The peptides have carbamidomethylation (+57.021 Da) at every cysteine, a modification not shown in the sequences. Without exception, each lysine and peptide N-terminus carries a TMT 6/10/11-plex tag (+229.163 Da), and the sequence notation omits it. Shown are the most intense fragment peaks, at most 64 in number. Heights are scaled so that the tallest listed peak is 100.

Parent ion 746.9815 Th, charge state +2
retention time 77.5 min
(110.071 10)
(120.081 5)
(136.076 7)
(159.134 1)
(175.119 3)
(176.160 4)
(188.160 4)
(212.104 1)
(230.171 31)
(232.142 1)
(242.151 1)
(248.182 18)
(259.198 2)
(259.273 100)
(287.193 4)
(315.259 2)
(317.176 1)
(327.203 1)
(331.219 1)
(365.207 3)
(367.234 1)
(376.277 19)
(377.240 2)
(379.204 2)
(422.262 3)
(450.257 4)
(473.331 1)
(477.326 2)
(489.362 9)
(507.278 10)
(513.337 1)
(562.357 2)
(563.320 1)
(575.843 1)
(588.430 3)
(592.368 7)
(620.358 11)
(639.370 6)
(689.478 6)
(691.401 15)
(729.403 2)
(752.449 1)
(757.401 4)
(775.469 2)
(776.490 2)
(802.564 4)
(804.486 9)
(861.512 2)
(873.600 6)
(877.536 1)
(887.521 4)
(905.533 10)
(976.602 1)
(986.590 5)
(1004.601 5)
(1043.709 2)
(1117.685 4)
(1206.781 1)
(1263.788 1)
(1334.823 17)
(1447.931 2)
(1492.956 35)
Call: GYGIALTVIK
Confidence in the match: confident
PTMs: only the fixed ones | Matched intensity: 52% | Bond coverage: 9 of 9 | Protein match: Putative phage-related protein YobO (yobO, O34433) | Precursor neutral mass: 1491.948 Da
Peaks accounted for:
(110.071 10) [?]
(120.081 5) [?]
(136.076 7) [imm. Y]
(159.134 1) [?]
(175.119 3) [?]
(176.160 4) [?]
(188.160 4) [?]
(212.104 1) [?]
(230.171 31) [cleaved tag]
(232.142 1) [?]
(242.151 1) [int(GIA)]
(248.182 18) [?]
(259.198 2) [a1]
(259.273 100) [?]
(287.193 4) [b1]
(315.259 2) [?]
(317.176 1) [?]
(327.203 1) [?]
(331.219 1) [?]
(365.207 3) [?]
(367.234 1) [?]
(376.277 19) [y1]
(377.240 2) [?]
(379.204 2) [?]
(422.262 3) [a2]
(450.257 4) [b2]
(473.331 1) [?]
(477.326 2) [?]
(489.362 9) [y2]
(507.278 10) [b3]
(513.337 1) [?]
(562.357 2) [?]
(563.320 1) [?]
(575.843 1) [?]
(588.430 3) [y3]
(592.368 7) [a4]
(620.358 11) [b4]
(639.370 6) [?]
(689.478 6) [y4]
(691.401 15) [b5]
(729.403 2) [?]
(752.449 1) [?]
(757.401 4) [?]
(775.469 2) [?]
(776.490 2) [a6]
(802.564 4) [y5]
(804.486 9) [b6]
(861.512 2) [?]
(873.600 6) [y6]
(877.536 1) [a7]
(887.521 4) [b7-H2O]
(905.533 10) [b7]
(976.602 1) [a8]
(986.590 5) [b8-H2O]
(1004.601 5) [b8]
(1043.709 2) [y8]
(1117.685 4) [b9]
(1206.781 1) [y9]
(1263.788 1) [?]
(1334.823 17) [?]
(1447.931 2) [?]
(1492.956 35) [parent]

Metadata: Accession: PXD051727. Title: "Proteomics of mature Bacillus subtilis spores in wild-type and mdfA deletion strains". The sample was taken from Bacillus subtilis PY79. For digestion, trypsin was used. Measured on Orbitrap Fusion.